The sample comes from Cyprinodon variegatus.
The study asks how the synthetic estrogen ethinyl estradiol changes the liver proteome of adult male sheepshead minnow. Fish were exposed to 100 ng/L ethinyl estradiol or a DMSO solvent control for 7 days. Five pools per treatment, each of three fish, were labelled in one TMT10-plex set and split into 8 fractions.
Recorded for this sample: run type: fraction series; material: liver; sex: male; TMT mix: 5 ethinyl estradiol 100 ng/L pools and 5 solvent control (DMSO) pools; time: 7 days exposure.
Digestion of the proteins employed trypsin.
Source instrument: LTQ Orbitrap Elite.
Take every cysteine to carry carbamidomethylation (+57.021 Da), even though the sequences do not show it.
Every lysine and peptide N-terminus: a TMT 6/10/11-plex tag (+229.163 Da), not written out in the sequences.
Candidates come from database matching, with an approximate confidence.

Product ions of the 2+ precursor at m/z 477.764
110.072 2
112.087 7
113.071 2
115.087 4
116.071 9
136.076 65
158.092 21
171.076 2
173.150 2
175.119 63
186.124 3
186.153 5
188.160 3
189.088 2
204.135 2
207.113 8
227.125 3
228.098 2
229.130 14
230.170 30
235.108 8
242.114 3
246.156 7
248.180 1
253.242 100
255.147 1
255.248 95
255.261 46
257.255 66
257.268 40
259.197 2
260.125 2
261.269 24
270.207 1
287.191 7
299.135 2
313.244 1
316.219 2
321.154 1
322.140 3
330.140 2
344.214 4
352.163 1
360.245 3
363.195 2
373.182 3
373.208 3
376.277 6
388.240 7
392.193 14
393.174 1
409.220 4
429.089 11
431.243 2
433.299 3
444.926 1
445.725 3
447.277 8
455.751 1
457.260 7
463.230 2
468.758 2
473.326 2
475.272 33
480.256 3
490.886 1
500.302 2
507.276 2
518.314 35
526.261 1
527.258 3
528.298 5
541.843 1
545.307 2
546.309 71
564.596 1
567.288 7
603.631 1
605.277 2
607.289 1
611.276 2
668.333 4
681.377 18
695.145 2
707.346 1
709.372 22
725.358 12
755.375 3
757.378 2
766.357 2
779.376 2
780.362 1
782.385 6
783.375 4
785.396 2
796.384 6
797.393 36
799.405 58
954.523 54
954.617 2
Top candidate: GTSAYAR (99%)
Formula: C38[13C]4H68N11[15N]O13; Calculated monoisotopic mass: 953.5133 Da; Share of listed intensity explained: 45%; Bonds covered: 6 of 6; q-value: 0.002; Cleavage: one end was not made by the enzyme; Order not shown by the fragments: none
Fragment ions: 112.09: immonium R-NH3; 136.08: immonium Y; 158.09: y1-NH3; 175.12: y1; 229.13: y2-NH3; 230.17: cleaved tag; 242.11: int TSA-H2O; 246.16: y2; 259.20: a1; 260.13: int TSA; 287.19: b1; 322.14: int SAY; 360.25: a2; 388.24: b2; 392.19: y3-NH3; 393.17: int SAYA; 409.22: y3; 447.28: a3; 457.26: b3-H2O; 463.23: y4-NH3; 468.76: parent-H2O++; 475.27: b3; 480.26: y4; 518.31: a4; 528.30: b4-H2O; 546.31: b4; 567.29: y5; 668.33: y6; 681.38: a5; 709.37: b5; 954.52: parent